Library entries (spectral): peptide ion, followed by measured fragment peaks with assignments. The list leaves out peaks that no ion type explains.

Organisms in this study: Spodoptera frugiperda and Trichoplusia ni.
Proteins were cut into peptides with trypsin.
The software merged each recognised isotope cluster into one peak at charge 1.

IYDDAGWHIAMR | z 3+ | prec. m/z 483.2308
136.076:733 = imm Y, 159.092:323 = imm W, 175.120:109 = y1, 185.129:89 = int(IA), 249.160:384 = a2
306.161:77 = y2, 314.173:121 = y5^2, 377.197:450 = y3, 471.244:277 = y8^2, 490.281:533 = y4
627.339:1000 = y5, 667.805:250 = y11^2, 813.414:81 = y6, 870.442:527 = y7, 1171.532:571 = y10
Confidence: very strong, 99%